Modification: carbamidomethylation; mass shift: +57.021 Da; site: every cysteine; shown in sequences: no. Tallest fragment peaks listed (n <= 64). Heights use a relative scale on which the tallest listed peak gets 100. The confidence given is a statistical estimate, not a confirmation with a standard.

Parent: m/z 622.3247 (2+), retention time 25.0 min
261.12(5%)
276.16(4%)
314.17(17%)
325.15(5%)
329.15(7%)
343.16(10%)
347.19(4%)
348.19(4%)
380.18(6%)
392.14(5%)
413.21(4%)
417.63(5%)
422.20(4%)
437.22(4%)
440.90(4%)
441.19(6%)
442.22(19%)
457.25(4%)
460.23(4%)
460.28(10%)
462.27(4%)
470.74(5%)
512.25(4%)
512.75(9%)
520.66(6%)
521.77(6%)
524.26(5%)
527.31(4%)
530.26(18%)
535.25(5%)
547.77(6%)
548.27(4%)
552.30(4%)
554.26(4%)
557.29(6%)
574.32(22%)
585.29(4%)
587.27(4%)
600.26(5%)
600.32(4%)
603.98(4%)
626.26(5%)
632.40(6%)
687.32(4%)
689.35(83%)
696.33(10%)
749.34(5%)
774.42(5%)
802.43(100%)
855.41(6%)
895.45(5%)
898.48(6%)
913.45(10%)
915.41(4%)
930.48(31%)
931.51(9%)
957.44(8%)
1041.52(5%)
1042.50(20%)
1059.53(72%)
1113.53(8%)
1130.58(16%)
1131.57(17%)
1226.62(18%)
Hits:
  LAEQLDNIAEK - 99%
Molecular formula: C53H90N14O20; Theoretical neutral mass: 1242.6456 Da; Error: -8.6 ppm; Backbone bonds with an ion: 8 of 10; Species: Mus musculus; Termini: one end was not made by the enzyme; Residues whose order the peaks leave open: A9-K11
Marked peaks:
314.17: b_3
329.15: internal AEQ
347.19: y_3
442.22: b_4
460.28: y_4
530.26: y_9^2
557.29: y_5-17
574.32: y_5
689.35: y_6
802.43: y_7
913.45: y_8-17
930.48: y_8
1041.52: y_9-18
1042.50: y_9-17
1059.53: y_9
1113.53: y_10-17
1130.58: y_10
1131.57: y_10+i

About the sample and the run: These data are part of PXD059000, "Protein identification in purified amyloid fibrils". Source organism: Mus musculus. Proteolytic enzyme: trypsin. Instrument used: timsTOF Pro 2.